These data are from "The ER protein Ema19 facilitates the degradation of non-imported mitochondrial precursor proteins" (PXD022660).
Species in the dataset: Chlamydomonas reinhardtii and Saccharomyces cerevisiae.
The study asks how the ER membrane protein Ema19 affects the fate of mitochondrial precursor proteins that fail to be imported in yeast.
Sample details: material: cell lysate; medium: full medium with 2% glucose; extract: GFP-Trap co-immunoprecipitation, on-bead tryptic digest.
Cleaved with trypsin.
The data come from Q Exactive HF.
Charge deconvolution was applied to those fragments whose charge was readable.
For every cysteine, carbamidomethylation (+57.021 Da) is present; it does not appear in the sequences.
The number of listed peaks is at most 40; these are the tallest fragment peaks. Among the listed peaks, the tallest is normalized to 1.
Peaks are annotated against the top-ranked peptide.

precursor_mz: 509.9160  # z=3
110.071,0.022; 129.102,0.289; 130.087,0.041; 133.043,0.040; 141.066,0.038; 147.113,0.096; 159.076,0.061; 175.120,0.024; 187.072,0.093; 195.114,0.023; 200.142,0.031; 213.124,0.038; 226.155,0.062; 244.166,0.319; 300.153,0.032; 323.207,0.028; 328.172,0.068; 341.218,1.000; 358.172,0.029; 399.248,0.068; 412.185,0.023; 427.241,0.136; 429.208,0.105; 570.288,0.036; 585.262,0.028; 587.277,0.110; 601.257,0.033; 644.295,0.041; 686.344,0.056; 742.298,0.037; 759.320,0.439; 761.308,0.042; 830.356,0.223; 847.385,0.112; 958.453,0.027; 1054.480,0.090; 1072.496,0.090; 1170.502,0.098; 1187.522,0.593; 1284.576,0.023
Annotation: 147.11 [y1 +K], 244.17 [y2 +P], 341.22 [y3 +P], 570.29 [y5 +ND], 328.17 [b3 +RGN], 427.24 [b4 +V], 587.28 [b5 +C], 644.30 [b6 +G], 759.32 [b7 +D], 830.36 [b8 +A], 958.45 [b9 +K], 1072.50 [b10 +N], 1187.52 [b11 +D], 1284.58 [b12 +P], 129.10 [y1-H2O], 130.09 [y1-NH3], 226.16 [y2-H2O], 323.21 [y3-H2O], 742.30 [b7-NH3], 1054.48 [b10-H2O], 1170.50 [b11-NH3], 585.26 [b11-H2O 2+], 399.25 [a4], 159.08 [internal DA-CO], 187.07 [internal DA], 195.11 [internal PP], 358.17 [internal KND], 429.21 [internal DAKN], 133.04 [imm(C(cam))]
Candidate: RGNVCGDAKNDPPK (almost certain, 99%)
Error: +0.1 ppm
Cleavages seen: 11 of 13
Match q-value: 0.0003
From protein: Elongation factor 1-alpha (TEF1, P02994)
Taxon: Saccharomyces cerevisiae
Observed mass: 1526.726 Da
Residues whose order the peaks leave open: R1-N3